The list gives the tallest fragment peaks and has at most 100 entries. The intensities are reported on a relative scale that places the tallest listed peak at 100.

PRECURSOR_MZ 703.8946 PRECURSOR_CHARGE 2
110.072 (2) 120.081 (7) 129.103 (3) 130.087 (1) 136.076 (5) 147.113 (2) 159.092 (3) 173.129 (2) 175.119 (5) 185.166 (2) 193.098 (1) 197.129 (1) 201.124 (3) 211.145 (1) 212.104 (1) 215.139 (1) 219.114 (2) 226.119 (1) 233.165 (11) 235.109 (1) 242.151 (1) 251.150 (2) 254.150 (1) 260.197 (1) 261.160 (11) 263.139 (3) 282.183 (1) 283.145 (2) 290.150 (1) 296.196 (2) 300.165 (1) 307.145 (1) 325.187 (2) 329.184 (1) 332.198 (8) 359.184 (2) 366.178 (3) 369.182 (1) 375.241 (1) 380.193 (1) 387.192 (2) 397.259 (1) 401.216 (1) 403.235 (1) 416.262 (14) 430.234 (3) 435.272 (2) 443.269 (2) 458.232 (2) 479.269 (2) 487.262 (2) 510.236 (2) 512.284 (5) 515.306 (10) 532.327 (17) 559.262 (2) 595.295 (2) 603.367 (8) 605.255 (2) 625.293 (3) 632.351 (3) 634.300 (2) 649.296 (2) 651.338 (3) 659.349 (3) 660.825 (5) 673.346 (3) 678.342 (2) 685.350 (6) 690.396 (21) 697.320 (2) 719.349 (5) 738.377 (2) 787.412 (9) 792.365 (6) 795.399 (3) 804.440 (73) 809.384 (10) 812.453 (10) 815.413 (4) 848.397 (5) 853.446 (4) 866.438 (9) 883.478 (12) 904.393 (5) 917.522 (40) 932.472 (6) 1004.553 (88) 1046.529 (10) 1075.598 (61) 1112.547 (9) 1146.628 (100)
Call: LFAASINSAPLFR (0.99)
PTMs: none
Molecular formula: C66H103N17O17
Error: +2.0 ppm
Matched intensity: 55%
Bonds covered: 9 of 12
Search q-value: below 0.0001
Source protein: Queuine tRNA-ribosyltransferase (BN1205_085485, V5BF03)
Protein positions: 632-644
Observed mass: 1405.775 Da
Ions assigned: 120.08 imm. F; 173.13 SI-CO internal; 175.12 y1; 201.12 SI internal; 211.15 PL internal; 219.11 FA internal; 233.17 a2; 261.16 b2; 282.18 APL internal; 290.15 FAA internal; 332.20 b3; 375.24 a4; 403.24 b4; 435.27 y3; 532.33 y4; 603.37 y5; 690.40 y6; 917.52 y8; 1004.55 y9; 1075.60 y10; 1146.63 y11

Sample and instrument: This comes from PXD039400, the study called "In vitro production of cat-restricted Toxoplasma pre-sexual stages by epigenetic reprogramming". The study's record names Homo sapiens and Toxoplasma gondii RH. Infected human fibroblasts were lysed in cell lysis buffer. Proteins were stacked on a NuPAGE gel and digested in-gel with trypsin. NanoLC-MS/MS used a 200 cm µPAC column, a 360-min gradient and a Q Exactive HF. Recorded for this sample: strain: RH AP2XII-1 mAID / AP2XI-2 mAID; material: infected human foreskin fibroblast cells; genotype: AP2XII-1 and AP2XI-2 conditional double knockdown (auxin-inducible degron); treatment: indole-3-acetic acid (AP2 depletion); time: 48 h; medium: DMEM with 10% fetal bovine serum. The proteins were cleaved with trypsin. Data were collected on Q Exactive HF.